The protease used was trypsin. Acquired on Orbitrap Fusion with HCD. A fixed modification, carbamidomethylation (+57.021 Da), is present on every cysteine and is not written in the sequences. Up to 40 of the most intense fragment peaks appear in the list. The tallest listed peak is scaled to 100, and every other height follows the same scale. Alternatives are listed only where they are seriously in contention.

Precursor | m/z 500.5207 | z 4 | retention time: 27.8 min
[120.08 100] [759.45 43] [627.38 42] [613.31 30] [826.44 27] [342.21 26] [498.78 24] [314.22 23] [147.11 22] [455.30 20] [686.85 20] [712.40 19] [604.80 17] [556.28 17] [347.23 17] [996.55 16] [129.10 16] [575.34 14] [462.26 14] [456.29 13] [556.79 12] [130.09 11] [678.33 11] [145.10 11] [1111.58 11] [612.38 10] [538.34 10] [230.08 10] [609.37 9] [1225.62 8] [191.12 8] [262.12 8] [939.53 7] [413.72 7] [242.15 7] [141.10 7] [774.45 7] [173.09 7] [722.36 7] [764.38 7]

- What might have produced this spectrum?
  K[GG]VITAFNDGLNHLDSLK
Confidence: very strong

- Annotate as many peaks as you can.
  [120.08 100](immonium F) [759.45 43](n/a) [627.38 42](b5) [613.31 30](y11^2) [826.44 27](y7) [342.21 26](b2) [498.78 24](y9^2) [314.22 23](a2) [147.11 22](y1) [455.30 20](b3) [686.85 20](y12^2) [712.40 19](y6) [604.80 17](y11-NH3^2) [556.28 17](n/a) [347.23 17](y3) [996.55 16](y9) [129.10 16](y1-H2O) [575.34 14](y5) [462.26 14](y4) [456.29 13](n/a) [556.79 12](n/a) [130.09 11](y1-NH3) [678.33 11](y12-NH3^2) [145.10 11](internal TA-CO) [1111.58 11](y10) [612.38 10](n/a) [538.34 10](b4-H2O) [230.08 10](internal ND) [609.37 9](b5-H2O) [1225.62 8](y11) [191.12 8](n/a) [262.12 8](internal FN) [939.53 7](y8) [413.72 7](y7^2) [242.15 7](n/a) [141.10 7](n/a) [774.45 7](b6) [173.09 7](internal TA) [722.36 7](y13^2) [764.38 7](y14-NH3^2)

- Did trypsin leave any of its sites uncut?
  Zero missed sites.